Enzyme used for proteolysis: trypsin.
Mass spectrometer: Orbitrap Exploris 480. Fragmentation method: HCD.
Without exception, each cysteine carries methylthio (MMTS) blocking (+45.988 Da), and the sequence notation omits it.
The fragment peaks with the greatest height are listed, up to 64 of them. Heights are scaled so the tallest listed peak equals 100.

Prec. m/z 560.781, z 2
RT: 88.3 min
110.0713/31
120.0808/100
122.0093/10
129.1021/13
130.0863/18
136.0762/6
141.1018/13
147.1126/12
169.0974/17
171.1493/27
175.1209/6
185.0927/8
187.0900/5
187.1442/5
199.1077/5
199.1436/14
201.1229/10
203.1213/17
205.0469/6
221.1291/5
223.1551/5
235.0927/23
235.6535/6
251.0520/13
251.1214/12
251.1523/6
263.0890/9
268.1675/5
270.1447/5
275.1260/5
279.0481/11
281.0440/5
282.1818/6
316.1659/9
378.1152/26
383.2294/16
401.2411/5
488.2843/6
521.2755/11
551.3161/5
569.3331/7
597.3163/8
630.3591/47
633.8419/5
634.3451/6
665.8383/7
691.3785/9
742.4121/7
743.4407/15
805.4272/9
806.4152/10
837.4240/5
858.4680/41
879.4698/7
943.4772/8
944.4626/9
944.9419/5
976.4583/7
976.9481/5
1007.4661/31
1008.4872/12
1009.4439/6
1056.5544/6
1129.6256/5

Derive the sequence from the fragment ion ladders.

Precursor: m/z 560.781; charge: 2+; neutral mass: 1119.547 Da.

y series, read from the C-terminus, beginning at water plus a proton (19.018):
y1 175.1209: +156.1031 = R
y? 488.2843: +313.1634 = unidentified residues
y? 630.3591: +142.0748 = a gap consistent with A + A
y? 743.4407: +113.0816 = L/I
y? 858.4680: +115.0273 = D
y? 1007.4661: +148.9981 = C(+45.99)
Whole peptide (MH+) minus the last y ion: 113.09 = L/I

Start at 1.007 (a proton) and follow the b series from the N-terminus:
b2 263.0890: +262.0817 = possibly C(+45.99) + L/I, or D + F, or D + M(+15.99), or M + M
b3 378.1152: +115.0262 = D

Together the steps give LCDL[142.0748 Da][313.1634 Da]R, with each open stretch written as its mass. Read L as L or I.

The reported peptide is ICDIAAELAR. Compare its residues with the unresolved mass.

AA weighs 142.074, for the gap of 142.0748.
ELA weighs 313.164, for the gap of 313.1634.
Whole peptide: calculated 1119.542 Da, measured 1119.547.

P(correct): 0.99
Matched peaks: 175.1209 y1; 235.0927 a2; 263.0890 b2; 378.1152 b3; 488.2843 y4; 630.3591 y6; 743.4407 y7; 858.4680 y8; 1007.4661 y9